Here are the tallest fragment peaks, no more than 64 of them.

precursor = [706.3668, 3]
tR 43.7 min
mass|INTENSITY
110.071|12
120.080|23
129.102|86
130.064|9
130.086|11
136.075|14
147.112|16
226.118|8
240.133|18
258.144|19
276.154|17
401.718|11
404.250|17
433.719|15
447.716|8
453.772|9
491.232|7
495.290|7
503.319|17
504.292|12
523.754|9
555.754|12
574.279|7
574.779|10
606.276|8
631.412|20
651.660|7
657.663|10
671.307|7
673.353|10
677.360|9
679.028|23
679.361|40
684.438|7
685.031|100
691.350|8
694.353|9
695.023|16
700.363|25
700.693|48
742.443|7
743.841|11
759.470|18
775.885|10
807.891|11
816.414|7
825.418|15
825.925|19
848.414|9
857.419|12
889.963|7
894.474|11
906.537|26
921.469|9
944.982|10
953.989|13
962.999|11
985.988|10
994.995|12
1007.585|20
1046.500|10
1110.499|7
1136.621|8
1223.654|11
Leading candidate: KM(ox)REWFSETFQKVKEK
P(correct): 0.98
Formula: C96H149N25O27S
Monoisotopic mass: 2116.0775 Da
Intensity explained: 66%
Bonds covered: 11 of 15
Source protein: Apolipoprotein C-I (APOC1, P02654)
Taxon: Homo sapiens
Observed mass: 2116.079 Da
Fragment assignments: 120.080 = immonium F, 129.102 = y(1)-H2O+, 130.086 = y(1)-NH3+, 147.112 = y(1)+, 258.144 = y(2)-H2O+, 276.154 = y(2)+, 404.250 = y(3)+, 447.716 = b(6)++, 453.772 = y(7)++, 491.232 = b(7)++, 495.290 = y(8)-H2O++, 503.319 = y(4)+, 504.292 = y(8)++, 555.754 = b(8)++, 606.276 = b(9)++, 631.412 = y(5)+, 677.360 = y(11)-NH3++, 685.031 = parent-CH4SO+++, 700.363 = parent-H2O+++, 700.693 = parent-NH3+++, 742.443 = y(6)-NH3+, 743.841 = b(11)++, 759.470 = y(6)+, 807.891 = b(12)++, 848.414 = b(13)-H2O++, 857.419 = b(13)++, 906.537 = y(7)+, 921.469 = b(14)++, 962.999 = y(15)-CH4SO++, 985.988 = b(15)++, 994.995 = y(15)++, 1007.585 = y(8)+, 1046.500 = b(8)-CH4SO+, 1110.499 = b(8)+, 1136.621 = y(9)+, 1223.654 = y(10)+

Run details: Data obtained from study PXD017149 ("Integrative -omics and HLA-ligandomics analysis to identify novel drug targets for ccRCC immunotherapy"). Biological source: Homo sapiens. Conditions of this sample: material: tumor tissue; clinical group: clear cell renal cell carcinoma; extract: HLA class II peptides (Tü39 and L243 immunoprecipitation). The experiment did not involve protease digestion of the sample. These are HCD spectra acquired on LTQ Orbitrap.